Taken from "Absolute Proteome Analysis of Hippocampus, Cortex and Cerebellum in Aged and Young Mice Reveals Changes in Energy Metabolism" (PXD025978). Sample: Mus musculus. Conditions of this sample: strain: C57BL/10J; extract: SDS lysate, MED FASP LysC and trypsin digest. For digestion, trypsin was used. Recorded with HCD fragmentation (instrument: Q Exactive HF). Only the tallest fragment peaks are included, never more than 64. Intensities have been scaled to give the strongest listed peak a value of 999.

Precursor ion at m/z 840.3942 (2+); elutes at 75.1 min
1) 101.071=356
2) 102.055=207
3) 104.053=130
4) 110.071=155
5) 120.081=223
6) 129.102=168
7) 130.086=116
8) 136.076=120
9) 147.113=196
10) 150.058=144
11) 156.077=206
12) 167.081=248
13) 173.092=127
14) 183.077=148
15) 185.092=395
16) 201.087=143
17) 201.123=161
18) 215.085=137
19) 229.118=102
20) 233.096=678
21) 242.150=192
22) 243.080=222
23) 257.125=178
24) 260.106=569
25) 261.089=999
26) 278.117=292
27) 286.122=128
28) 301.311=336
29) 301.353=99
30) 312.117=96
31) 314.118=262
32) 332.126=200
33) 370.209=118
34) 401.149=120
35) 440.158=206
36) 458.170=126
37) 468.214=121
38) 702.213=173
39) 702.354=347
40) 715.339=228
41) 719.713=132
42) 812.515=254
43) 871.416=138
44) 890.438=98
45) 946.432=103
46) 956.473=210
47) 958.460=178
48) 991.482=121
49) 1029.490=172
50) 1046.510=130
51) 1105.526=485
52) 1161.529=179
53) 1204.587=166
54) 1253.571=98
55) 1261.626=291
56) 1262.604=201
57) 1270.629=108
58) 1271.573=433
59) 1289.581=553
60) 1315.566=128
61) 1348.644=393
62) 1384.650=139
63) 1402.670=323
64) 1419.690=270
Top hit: EMASGVNTRIDDLQM
Chance of being right: 90%
Mods: none; Chemical formula: C67H114N20O26S2; Calculated mass: 1678.7655 Da; Explained intensity: 56%; Bonds covered: 11 of 14; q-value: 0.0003; Protein: V-type proton ATPase 116 kDa subunit a 1 (Atp6v0a1, Q9Z1G4); Residues: 263-277; Organism: Mus musculus; Precursor neutral mass: 1678.774 Da; Cleavage: one end was not made by the enzyme
What each peak is:
101.071  imm(Q)
102.055  a1
104.053  imm(M)
150.058  y1
201.123  int(ID-CO)
229.118  int(ID)
233.096  a2
242.150  int(LQ)
243.080  b2-H2O
260.106  y2-H2O
261.089  b2
278.117  y2
314.118  b3-H2O
332.126  b3
401.149  b4-H2O
458.170  b5-H2O
890.438  y7
946.432  b9
991.482  y8
1105.526  y9
1204.587  y10
1261.626  y11
1271.573  b12-H2O
1289.581  b12
1348.644  y12
1384.650  b13-H2O
1402.670  b13
1419.690  y13